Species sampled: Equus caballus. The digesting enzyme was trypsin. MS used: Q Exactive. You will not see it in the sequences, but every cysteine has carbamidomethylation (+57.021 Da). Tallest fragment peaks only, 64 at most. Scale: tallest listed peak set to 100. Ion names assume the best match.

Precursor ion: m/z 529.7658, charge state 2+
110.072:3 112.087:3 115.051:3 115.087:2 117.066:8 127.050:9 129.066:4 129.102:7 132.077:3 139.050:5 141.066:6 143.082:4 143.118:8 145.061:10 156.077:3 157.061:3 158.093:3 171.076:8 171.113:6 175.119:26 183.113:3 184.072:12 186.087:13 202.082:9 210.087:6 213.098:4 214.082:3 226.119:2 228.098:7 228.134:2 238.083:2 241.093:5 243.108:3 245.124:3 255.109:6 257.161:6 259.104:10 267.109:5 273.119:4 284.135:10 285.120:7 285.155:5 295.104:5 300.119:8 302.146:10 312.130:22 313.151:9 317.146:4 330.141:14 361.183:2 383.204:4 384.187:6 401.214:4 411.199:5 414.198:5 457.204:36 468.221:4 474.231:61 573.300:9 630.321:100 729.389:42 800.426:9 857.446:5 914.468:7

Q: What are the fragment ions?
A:
175.12  y1 +R
361.18  y3 +GE
474.23  y4 +P[Oxidation]
573.30  y5 +V
630.32  y6 +G
729.39  y7 +V
800.43  y8 +A
857.45  y9 +G
914.47  y10 +G
145.06  b2 +GS
202.08  b3 +G
259.10  b4 +G
330.14  b5 +A
158.09  y1-17
457.20  y4-17
127.05  b2-18
184.07  b3-18
241.09  b4-18
312.13  b5-18
411.20  b6-18
468.22  b7-18
117.07  a2
302.15  a5
115.05  int GG
129.07  int GA
143.08  int P[Oxidation]G-28
143.12  int AV-28
171.08  int P[Oxidation]G
171.11  int AV
186.09  int GGA
228.13  int GAV
273.12  int SGGA
285.16  int GGAV
300.12  int P[Oxidation]GE
112.09  imm. R-17

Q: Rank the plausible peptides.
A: GSGGAVGVP[Oxidation]GER 90%